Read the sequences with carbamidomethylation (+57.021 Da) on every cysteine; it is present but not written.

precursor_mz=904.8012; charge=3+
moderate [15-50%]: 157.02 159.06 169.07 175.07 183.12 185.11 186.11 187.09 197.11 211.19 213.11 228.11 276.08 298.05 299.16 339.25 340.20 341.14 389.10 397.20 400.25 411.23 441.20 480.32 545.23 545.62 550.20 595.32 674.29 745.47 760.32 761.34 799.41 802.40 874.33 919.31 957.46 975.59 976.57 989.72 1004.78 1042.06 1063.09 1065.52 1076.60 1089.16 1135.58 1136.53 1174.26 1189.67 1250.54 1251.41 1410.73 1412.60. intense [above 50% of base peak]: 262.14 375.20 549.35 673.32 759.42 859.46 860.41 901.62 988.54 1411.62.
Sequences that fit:
  ETPLKPIPVE(me)ALCDFEGEQGLISR	85%
  ETPLK(me)PIPVEALCDFEGEQGLISR	5%
The site of the modification is ambiguous.
PTMs: methylation on E10 | Chemical formula: C120H194N30O39S | Calculated monoisotopic mass: 2711.3840 Da | Mass error: -0.8 ppm | Matched intensity: 43% | Cleavages seen: 14 of 23 | Protein's organism: Homo sapiens | Precursor neutral mass: 2711.382 Da
Identified fragments under the best match:
y8 859.46
y8+i 860.41
y3 375.20
y2 262.14
y6 673.32
y9 988.54
b9 975.59
y10 1135.58
y12 1410.73
y5 545.23
y1 175.07
y1-H2O 157.02
y11 1250.54
b2-H2O 213.11
y7 802.40
b11 1189.67
b9+i 976.57
b11(2+) 595.32
y11+i 1251.41
y9+i 989.72
y6+i 674.29
b4 441.20

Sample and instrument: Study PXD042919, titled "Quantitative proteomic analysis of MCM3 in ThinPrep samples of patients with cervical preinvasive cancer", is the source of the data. Organism of origin: Homo sapiens. Conditions of this sample: material: cervical cytology cells (ThinPrep liquid-based sample); method: Orbitrap Fusion Lumos, DDA. enzyme=trypsin. Low-resolution MS/MS; allow 0.5 m/z on fragment masses.